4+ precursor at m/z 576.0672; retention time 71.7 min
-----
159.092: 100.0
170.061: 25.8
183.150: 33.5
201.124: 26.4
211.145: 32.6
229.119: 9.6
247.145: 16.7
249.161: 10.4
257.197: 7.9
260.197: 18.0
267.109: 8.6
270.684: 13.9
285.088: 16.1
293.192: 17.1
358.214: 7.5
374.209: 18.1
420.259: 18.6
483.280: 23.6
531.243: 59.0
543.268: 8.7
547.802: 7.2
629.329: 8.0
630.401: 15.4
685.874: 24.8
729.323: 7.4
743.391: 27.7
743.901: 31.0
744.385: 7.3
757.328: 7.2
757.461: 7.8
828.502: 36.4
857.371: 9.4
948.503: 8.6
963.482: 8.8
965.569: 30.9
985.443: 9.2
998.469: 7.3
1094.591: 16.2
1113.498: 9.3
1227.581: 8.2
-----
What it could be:
  KKPLYWDLYEHAQQQLLK [0.99]
PTMs: none | Molecular formula: C109H165N27O28 | Error: +3.5 ppm | Intensity explained: 60% | Cleavages seen: 10 of 17 | Protein: Docking protein 1 (DOK1, Q99704) | Species: Homo sapiens | Stretches of unproven order: P3-Y5, Q13-L16, L17-K18
Peak identities:
159.092 → imm(W)
183.150 → internal PL-28
201.124 → internal DL-28
211.145 → internal PL
229.119 → internal DL
257.197 → b2
260.197 → y2
267.109 → internal EH
374.209 → internal PLY
483.280 → y8^2+
547.802 → y9^2+
629.329 → y10^2+
630.401 → b5
685.874 → y11^2+
743.391 → y12^2+
757.461 → y6
828.502 → y7
965.569 → y8
1094.591 → y9

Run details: The sample was prepared from Homo sapiens. Conditions of this sample: material: cultured colon cancer cells; method: Q Exactive LC-MS/MS. Digestion of the proteins employed trypsin. Tandem mass spectra were obtained by HCD.